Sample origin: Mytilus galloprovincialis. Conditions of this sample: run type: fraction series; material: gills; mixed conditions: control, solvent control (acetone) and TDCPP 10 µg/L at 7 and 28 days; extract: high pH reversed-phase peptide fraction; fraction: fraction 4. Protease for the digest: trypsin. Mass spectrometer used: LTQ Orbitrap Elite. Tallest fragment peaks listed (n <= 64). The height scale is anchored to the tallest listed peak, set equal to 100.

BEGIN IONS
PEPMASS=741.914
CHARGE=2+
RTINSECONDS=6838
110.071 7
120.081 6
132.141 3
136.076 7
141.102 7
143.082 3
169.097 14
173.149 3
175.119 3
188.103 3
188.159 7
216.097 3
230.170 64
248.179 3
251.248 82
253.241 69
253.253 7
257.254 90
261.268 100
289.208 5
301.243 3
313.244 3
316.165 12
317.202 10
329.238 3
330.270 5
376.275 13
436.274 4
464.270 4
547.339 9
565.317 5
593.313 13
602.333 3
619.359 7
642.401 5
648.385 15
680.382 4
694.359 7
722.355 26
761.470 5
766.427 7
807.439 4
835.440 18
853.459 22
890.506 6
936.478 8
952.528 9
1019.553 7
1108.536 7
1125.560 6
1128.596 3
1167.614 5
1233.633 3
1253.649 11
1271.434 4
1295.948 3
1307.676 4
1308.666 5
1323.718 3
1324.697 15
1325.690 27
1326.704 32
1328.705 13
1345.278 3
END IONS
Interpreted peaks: {"imm. F": 120.081, "cleaved tag": 230.170, "a1": 289.208, "b1": 317.202, "y1": 376.275, "a2": 436.274, "b2": 464.270, "y3": 547.339, "a3": 565.317, "b3": 593.313, "y4": 648.385, "a4": 694.359, "b4": 722.355, "y5": 761.470, "a5": 807.439, "b5": 835.440, "y6": 890.506, "b6": 936.478, "y7": 1019.553}
Potential peptides:
1. [+229.1629]-SFEELTGNK[+229.1629], probability 99%
Modified residues: a TMT 6/10/11-plex tag on the N-terminus and a TMT 6/10/11-plex tag on K9; Molecular formula: C60[13C]8H109N13[15N]2O21; Monoisotopic mass: 1481.8132 Da; Intensity explained: 26%; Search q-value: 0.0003; Source protein: prostaglandin-endoperoxide synthase (MGAL_10B072841, A0A8B6H908); Protein positions: 461-469